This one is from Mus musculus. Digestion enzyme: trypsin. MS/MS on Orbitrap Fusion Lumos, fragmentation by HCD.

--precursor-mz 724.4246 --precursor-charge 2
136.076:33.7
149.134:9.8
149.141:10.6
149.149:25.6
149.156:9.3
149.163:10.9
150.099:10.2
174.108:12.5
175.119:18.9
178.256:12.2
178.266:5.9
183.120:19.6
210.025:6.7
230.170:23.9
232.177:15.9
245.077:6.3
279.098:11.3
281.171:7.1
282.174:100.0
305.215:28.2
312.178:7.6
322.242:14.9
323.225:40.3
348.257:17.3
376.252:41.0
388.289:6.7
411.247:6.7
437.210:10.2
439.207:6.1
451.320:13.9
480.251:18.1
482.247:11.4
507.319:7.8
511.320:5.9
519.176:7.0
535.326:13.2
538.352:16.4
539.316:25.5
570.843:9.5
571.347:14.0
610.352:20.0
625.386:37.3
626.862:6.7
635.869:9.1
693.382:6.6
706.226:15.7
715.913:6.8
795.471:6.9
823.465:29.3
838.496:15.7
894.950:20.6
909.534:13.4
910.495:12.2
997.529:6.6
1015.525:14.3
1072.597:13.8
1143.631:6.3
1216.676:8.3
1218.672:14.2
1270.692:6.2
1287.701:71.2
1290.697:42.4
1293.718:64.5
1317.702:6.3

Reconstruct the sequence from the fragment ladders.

Charge 2+ and m/z 724.4246 put the neutral mass of the precursor at 1446.835 Da.

With water plus a proton (19.018) as the starting point, the y ladder from the C-terminus reads:
y1 451.320: +432.302 = K(+304.21)
y2 538.352: +87.032 = S
y3 625.386: +87.034 = S
y5 838.496: +213.110 = maybe G + R, or N + V; order not shown
y6 909.534: +71.038 = A
y7 1072.597: +163.063 = Y
Going from the last y ion to the whole peptide (MH+): 375.24 = A with the terminal +304.21

b ions in order from the N-terminus, measured from a proton (1.007):
b1 376.252: +375.245 = A with the terminal +304.21
b2 539.316: +163.064 = Y
b3 610.352: +71.036 = A
b5 823.465: +213.113 = maybe G + R, or N + V; order not shown
b6 910.495: +87.030 = S
b7 997.529: +87.034 = S
Last b ion to MH+ minus water: 432.30 = K(+304.21)

Sequence with mass gaps: [+304.2071]-AYA<213.113>SSK[+304.2071].

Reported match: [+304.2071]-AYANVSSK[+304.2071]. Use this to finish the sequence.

- NV: calculated 213.111, observed 213.113
Whole peptide: calculated 1446.833 Da, measured 1446.835.

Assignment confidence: 99%
Ions assigned:
451.320  y(1)
538.352  y(2)
625.386  y(3)
838.496  y(5)
909.534  y(6)
1072.597  y(7)
376.252  b(1)
539.316  b(2)
610.352  b(3)
823.465  b(5)
910.495  b(6)
997.529  b(7)
348.257  a(1)
511.320  a(2)
795.471  a(5)
715.913  parent-NH3++
136.076  Imm-Y
305.215  cleaved tag